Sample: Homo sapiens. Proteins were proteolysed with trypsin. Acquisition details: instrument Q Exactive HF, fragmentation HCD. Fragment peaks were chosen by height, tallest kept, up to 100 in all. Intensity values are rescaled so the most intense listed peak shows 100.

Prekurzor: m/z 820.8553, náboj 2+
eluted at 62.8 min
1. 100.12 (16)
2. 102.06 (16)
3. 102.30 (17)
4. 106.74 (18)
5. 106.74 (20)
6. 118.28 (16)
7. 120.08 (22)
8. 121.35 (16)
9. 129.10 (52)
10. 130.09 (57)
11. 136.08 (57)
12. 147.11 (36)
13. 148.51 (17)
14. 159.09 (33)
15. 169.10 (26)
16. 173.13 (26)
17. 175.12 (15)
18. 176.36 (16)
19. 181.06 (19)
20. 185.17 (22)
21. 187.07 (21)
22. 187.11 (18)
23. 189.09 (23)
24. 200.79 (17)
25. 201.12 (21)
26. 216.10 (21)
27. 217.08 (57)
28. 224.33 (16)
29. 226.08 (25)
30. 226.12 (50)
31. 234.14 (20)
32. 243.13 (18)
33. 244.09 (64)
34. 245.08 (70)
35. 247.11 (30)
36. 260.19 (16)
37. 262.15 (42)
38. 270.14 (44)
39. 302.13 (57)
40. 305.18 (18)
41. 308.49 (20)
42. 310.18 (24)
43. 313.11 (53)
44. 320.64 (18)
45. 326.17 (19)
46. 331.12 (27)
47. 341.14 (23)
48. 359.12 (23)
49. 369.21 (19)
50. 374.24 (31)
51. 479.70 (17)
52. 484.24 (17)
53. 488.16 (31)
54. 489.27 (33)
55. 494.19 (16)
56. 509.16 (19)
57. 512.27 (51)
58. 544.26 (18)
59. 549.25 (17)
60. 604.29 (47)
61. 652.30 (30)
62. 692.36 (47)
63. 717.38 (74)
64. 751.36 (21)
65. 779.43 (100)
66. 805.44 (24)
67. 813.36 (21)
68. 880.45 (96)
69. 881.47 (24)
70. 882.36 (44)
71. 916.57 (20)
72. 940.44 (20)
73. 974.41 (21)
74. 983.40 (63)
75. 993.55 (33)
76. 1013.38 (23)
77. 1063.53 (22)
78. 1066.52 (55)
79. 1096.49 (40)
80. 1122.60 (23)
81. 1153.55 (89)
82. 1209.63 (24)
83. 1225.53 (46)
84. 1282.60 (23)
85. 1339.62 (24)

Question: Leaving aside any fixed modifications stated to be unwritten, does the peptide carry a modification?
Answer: None.

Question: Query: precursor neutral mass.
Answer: With 1.00728 as the proton mass, (m/z − 1.00728) × 2 = 1639.696 Da.

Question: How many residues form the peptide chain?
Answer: It has 13 residues.

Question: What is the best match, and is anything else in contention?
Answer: DENESWYLDDNIK
Certainty: 99%

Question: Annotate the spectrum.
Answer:
880.45: y7
1153.55: y9
717.38: y6
245.08: b2
136.08: imm(Y)
217.08: a2
130.09: y1-NH3
1066.52: y8
129.10: y1-H2O
604.29: y5
147.11: y1
159.09: imm(W)
489.27: y4
374.24: y3
488.16: b4
331.12: a3
359.12: b3
1282.60: y10
102.06: imm(E)
260.19: y2

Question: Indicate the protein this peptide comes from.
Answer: Ceruloplasmin (CP, P00450), residues 924 to 936.

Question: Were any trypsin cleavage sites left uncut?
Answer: Missed cleavages: none.

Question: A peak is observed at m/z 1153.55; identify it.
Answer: m/z 1153.55 is y9: the last 9 residues (SWYLDDNIK), charge 1+.